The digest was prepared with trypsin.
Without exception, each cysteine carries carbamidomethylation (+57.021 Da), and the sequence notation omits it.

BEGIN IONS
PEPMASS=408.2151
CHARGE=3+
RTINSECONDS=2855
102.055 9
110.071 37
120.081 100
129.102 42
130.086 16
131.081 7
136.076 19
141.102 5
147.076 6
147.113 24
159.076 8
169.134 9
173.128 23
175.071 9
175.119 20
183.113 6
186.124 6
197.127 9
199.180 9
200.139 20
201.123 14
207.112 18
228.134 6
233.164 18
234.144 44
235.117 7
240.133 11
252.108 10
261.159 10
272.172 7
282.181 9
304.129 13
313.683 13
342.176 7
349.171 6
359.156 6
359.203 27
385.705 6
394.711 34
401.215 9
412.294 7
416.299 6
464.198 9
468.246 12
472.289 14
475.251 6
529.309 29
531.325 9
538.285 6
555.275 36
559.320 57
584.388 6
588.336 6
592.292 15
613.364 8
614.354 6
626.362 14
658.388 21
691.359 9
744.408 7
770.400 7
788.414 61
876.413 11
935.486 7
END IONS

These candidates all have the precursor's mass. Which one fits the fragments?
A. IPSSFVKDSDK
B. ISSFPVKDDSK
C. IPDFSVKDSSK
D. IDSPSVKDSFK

(B)

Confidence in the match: 0.99
Assigned peaks: 120.081 immonium F, 129.102 y1-H2O, 130.086 y1-NH3, 147.076 int. SS-CO, 147.113 y1, 169.134 int. PV-CO, 173.128 a2, 175.071 int. SS, 183.113 b2-H2O, 197.127 int. PV, 201.123 b2, 234.144 y2, 349.171 y3, 359.156 int. KDD, 385.705 y7-H2O++, 394.711 y7++, 464.198 y4, 468.246 y8++, 555.275 y10++, 592.292 y5, 691.359 y6, 770.400 y7-H2O, 788.414 y7, 935.486 y8
Likely also present: GTVSLPSR (2+, m/z 408.73): 159.076 b2, 175.119 y1, 359.203 y3, 472.289 y4, 559.320 y5, 658.388 y6